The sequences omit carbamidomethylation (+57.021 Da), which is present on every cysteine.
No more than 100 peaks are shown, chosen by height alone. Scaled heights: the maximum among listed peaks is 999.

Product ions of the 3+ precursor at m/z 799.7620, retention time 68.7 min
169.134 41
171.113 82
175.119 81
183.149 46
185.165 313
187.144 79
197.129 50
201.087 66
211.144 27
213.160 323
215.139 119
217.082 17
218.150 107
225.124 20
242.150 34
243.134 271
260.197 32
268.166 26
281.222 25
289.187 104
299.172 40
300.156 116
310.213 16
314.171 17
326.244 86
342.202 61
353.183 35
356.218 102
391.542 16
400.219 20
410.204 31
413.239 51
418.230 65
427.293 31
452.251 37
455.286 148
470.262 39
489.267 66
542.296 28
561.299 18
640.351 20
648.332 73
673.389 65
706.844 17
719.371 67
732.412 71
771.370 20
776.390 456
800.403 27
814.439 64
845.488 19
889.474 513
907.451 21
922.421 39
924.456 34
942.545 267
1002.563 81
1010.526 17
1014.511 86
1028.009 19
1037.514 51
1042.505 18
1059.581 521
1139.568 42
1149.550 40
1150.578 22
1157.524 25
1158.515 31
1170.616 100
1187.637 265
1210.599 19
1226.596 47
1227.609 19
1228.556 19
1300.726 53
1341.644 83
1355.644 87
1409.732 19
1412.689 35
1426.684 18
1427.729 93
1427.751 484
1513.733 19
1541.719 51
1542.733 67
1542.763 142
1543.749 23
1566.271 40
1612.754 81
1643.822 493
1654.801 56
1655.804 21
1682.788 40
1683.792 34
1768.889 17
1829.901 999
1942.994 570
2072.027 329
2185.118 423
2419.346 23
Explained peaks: y2 +AK at 218.150, y3 +A at 289.187, y4 +E at 418.230, y5 +A at 489.267, y7 +AL at 673.389, y10 +PED at 1014.511, y11 +R at 1170.616, y14 +GTV at 1427.751, y15 +D at 1542.763, y16 +T at 1643.822, y17 +W at 1829.901, y18 +I at 1942.994, y19 +E at 2072.027, y20 +L at 2185.118, b2 +LV at 213.160, b3 +L at 326.244, b4 +E at 455.286, y4-H2O at 400.219, y14-H2O at 1409.732, y19-NH3++ at 1028.009, a2 at 185.165, a4 at 427.293, internal-AE at 201.087, internal-LE-CO at 215.139, internal-TD at 217.082, internal-LE-H2O at 225.124, internal-LE at 243.134, internal-DAL at 300.156, internal-LAE at 314.171, internal-VLE at 342.202, internal-LEI at 356.218, internal-LEIW at 542.296
Suggested sequence: LVLEIWTDGTVRPEDALAEAAK [almost certain, 99%]
Modifications: none | Elemental formula: C107H173N27O35 | Precursor error: +2.3 ppm

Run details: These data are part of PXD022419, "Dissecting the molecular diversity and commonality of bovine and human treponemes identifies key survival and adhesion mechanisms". Experimental condition: organism: Treponema phagedenis; material: cell pellet. Proteolytic enzyme: trypsin. The peptides were measured on Q Exactive.